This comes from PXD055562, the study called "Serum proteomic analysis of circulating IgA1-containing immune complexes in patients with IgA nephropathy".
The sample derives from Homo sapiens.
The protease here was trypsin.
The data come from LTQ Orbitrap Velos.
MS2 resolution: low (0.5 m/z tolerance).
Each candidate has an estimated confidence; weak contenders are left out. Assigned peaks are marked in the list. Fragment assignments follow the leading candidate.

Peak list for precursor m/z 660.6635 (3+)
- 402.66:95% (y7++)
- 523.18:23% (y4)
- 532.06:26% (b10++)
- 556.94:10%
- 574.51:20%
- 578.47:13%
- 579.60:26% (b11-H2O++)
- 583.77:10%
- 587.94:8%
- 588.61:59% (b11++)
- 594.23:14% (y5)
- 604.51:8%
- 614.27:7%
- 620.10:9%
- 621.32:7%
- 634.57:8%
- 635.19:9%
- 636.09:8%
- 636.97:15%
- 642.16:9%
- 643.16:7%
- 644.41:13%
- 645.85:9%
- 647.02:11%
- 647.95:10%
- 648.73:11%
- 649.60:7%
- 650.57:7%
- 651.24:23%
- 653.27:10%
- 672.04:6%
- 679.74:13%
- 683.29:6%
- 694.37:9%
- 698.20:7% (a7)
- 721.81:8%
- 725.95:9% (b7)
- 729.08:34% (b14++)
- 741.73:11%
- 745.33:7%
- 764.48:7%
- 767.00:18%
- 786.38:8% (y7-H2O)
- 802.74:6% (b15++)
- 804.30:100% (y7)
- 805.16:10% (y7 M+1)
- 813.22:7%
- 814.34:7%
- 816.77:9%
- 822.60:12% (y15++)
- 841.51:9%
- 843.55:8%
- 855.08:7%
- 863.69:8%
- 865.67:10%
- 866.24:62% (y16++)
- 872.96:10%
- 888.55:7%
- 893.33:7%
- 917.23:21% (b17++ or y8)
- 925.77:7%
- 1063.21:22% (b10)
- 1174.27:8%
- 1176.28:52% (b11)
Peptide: TFSCMVGHEALPLAFTQK - 99%
Mods: none; Calculated mass: 1978.9645 Da; Explained intensity: 57%; Cleavages seen: 8 of 17; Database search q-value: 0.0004; Peptide ends: one end was not made by the enzyme